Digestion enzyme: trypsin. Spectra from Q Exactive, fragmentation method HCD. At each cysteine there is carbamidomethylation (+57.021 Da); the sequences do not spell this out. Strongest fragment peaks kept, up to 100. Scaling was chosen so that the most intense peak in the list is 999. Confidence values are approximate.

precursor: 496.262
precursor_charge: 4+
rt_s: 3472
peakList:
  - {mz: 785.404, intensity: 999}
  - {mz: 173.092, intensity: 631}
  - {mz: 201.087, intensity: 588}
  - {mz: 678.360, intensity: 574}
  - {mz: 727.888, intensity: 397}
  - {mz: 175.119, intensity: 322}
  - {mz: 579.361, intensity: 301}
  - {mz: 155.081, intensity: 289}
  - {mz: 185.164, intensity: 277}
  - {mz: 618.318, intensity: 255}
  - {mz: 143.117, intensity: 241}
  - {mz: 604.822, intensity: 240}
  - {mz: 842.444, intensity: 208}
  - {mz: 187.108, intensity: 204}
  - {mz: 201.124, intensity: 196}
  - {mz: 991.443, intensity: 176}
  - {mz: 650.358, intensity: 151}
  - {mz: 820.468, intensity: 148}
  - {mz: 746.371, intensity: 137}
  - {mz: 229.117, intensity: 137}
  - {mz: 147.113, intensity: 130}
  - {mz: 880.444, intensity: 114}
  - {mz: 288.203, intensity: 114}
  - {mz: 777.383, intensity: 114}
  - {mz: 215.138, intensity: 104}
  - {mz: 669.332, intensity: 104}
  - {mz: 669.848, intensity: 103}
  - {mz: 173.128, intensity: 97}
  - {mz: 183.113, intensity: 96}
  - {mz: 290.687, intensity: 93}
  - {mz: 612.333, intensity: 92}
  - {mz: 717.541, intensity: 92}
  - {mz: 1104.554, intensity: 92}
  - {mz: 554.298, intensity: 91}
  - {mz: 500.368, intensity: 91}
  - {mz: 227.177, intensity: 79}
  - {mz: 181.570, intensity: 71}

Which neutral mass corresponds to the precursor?
1981.019 Da, where the mass equals 4 times (m/z − 1.00728).

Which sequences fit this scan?
AEVIDVFTARGEDYKLR
Chance of being right: 99%
Also possible: n/a

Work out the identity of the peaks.
a2+ at 173.092; y1+ at 175.119; b2+ at 201.087; int(EV-CO) at 201.124; int(EV) at 229.117; y2+ at 288.203; y9++ at 554.298; y4+ at 579.361; y10++ at 604.822; y11-NH3++ at 669.848; y11++ at 678.360; y12++ at 727.888; y13++ at 785.404; y7+ at 880.444

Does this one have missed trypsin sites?
2, C-terminal to R10 and K15.

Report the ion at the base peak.
Peak at m/z 785.404, assigned y13++: the last 13 residues (DVFTARGEDYKLR), charge 2+.

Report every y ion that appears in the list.
y1, y2, y4, y7, y9, y10, y11, y12 and y13.

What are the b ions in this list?
b2.